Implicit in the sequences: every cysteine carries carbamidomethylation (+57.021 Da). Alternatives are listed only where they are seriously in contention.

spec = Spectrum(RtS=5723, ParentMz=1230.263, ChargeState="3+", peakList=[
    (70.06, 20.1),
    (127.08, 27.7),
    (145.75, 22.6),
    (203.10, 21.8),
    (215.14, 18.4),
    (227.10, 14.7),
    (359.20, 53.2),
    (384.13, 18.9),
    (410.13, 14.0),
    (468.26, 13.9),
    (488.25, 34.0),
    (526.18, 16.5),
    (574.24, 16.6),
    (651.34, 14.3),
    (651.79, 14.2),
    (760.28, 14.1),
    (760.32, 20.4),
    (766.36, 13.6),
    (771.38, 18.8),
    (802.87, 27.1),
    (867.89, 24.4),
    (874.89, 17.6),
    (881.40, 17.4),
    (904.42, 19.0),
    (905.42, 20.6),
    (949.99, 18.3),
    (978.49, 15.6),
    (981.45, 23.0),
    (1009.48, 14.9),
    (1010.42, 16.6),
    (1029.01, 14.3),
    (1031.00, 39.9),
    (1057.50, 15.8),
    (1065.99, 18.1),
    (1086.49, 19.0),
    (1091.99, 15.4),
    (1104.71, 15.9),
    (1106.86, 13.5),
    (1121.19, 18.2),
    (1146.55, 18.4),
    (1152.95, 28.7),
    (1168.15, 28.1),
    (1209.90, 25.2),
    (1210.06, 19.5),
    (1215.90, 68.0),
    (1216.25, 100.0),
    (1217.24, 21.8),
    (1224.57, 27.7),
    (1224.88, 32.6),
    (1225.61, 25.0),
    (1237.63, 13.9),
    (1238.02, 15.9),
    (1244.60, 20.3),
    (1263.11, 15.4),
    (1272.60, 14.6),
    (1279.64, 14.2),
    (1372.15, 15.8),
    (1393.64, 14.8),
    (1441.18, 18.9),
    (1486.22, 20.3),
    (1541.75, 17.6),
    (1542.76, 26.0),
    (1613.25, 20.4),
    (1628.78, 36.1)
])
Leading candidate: TLIHGEDDEHSLDGITGK(+43.01)VSPEAVLQWTEEPSR
Match probability: 80%
Lower-ranked matches: other (20%)
Explained peaks:
- y3, 359.20
- y4, 488.25
- y7, 904.42
- y13, 1541.75
- y13++, 771.38
- y14, 1628.78
- y16++, 949.99
- y17++, 978.49
- y18++, 1029.01
- y30+++, 1121.19
- b2, 215.14
- b6, 651.34
- b7, 766.36
- b8, 881.40
- b9, 1010.42
- b10++, 574.24
- b14++, 760.32
- b18++, 981.45
- b19++, 1031.00
- b24++, 1272.60
- b27++, 1486.22
- y23-NH3++, 1263.11
- b20-NH3++, 1065.99
- parent-NH3+++, 1224.57
- Imm-P, 70.06
- y7 13C, 905.42
- y13 13C, 1542.76

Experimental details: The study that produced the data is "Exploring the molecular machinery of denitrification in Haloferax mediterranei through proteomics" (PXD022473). The sample was taken from Haloferax mediterranei ATCC 33500. Enzyme used for proteolysis: trypsin. The peptide ions were fragmented by CID.